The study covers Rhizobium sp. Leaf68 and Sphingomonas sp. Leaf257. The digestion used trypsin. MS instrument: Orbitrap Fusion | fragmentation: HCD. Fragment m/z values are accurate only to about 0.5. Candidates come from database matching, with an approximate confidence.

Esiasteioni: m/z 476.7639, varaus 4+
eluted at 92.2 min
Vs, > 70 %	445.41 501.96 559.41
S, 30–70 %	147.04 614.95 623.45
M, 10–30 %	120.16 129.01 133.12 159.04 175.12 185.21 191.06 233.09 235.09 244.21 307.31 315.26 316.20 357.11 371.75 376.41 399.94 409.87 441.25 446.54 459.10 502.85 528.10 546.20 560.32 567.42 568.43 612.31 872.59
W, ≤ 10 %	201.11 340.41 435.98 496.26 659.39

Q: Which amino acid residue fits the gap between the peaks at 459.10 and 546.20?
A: Gap of 87.10 observed, consistent with residue mass 87.03 for serine (S).

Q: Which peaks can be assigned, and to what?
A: y1 = 175.12; y6++ = 371.75; y7++ = 445.41; y8++ = 501.96; y9++ = 559.41; y10++ = 623.45; b5 = 459.10; b6 = 546.20; b7 = 659.39; b5-H2O = 441.25; a2 = 159.04; b3 or y5++ = 315.26; immonium F = 120.16

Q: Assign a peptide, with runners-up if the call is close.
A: ADKSGSLQDLFLNALRR
Conf.: 0.99

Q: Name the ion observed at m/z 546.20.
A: m/z 546.20 is assigned as b6, that is, the first 6 residues (ADKSGS), charge 1+.

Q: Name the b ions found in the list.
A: b5, b6 and b7.